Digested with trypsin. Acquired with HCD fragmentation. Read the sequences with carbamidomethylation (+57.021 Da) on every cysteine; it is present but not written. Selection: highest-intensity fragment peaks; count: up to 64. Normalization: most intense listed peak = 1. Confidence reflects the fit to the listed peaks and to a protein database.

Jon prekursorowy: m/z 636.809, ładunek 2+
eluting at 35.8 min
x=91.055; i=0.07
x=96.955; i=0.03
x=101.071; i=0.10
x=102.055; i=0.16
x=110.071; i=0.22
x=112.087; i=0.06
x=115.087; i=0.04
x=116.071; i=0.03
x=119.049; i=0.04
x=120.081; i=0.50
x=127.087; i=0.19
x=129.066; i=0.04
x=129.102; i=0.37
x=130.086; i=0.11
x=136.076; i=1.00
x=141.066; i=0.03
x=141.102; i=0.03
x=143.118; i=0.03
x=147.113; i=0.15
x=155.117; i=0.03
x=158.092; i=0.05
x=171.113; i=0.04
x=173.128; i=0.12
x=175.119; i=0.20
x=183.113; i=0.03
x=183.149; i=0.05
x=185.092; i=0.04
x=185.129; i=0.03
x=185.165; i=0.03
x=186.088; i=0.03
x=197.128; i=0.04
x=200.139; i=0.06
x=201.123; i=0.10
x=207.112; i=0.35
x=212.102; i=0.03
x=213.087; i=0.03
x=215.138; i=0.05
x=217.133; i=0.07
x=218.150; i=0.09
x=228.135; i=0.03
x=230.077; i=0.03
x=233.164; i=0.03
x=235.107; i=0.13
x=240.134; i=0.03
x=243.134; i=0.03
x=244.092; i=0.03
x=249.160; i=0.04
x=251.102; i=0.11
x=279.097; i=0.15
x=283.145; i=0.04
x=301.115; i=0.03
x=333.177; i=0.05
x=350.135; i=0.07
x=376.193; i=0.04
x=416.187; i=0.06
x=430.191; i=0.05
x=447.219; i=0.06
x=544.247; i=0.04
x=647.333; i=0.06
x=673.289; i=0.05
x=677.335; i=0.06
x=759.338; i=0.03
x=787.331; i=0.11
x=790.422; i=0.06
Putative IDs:
* AYDYLSINDAK | 0.99
Calculated monoisotopic mass: 1271.6034 Da
Backbone bonds with an ion: 7 of 10
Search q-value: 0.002
Precursor neutral mass: 1271.603 Da
Residues whose order the peaks leave open: A1-Y2, Y4-L5, S6-I7
Fragment assignments: 129.102 [y1-H2O], 130.086 [y1-NH3], 136.076 [Y immonium], 147.113 [y1], 200.139 [y2-H2O], 201.123 [y2-NH3], 207.112 [a2], 218.150 [y2], 235.107 [b2], 301.115 [int(NDA)], 333.177 [y3], 350.135 [b3], 430.191 [y4-NH3], 447.219 [y4], 647.333 [y6]